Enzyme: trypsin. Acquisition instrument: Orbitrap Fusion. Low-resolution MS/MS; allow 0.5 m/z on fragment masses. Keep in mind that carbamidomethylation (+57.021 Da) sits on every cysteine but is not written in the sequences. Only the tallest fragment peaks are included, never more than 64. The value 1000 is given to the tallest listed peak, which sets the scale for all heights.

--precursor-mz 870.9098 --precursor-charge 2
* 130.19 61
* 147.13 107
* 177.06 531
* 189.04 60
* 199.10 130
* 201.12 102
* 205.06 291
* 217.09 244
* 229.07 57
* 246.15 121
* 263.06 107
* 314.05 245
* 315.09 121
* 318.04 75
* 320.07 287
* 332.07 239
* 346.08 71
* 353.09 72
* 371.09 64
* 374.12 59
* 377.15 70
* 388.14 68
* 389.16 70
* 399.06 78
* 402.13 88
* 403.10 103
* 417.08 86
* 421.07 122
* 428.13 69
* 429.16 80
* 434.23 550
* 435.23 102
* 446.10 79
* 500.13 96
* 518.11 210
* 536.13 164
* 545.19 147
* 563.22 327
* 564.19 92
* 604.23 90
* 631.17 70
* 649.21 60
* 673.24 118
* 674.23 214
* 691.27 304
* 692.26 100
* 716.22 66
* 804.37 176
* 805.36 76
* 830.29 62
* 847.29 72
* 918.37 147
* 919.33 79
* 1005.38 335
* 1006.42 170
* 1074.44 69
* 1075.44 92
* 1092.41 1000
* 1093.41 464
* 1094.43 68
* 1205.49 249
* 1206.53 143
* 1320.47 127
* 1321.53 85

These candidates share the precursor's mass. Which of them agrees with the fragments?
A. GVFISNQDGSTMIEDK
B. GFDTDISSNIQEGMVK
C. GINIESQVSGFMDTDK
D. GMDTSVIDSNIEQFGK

B

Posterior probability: 99%
Annotation:
- 147.13: y1
- 177.06: a2
- 205.06: b2
- 229.07: y2-NH3
- 246.15: y2
- 320.07: b3
- 377.15: y3
- 403.10: b4-H2O
- 417.08: y4-NH3
- 421.07: b4
- 434.23: y4
- 435.23: y4 13C
- 518.11: b5-H2O
- 536.13: b5
- 545.19: y5-H2O
- 563.22: y5
- 564.19: y5 13C
- 631.17: b6-H2O
- 649.21: b6
- 673.24: y6-H2O
- 674.23: y6-NH3
- 691.27: y6
- 692.26: y6 13C
- 804.37: y7
- 918.37: y8
- 1005.38: y9
- 1006.42: y9 13C
- 1074.44: y10-H2O
- 1075.44: y10-NH3
- 1092.41: y10
- 1093.41: y10 13C
- 1205.49: y11
- 1206.53: y11 13C
- 1320.47: y12
- 1321.53: y12 13C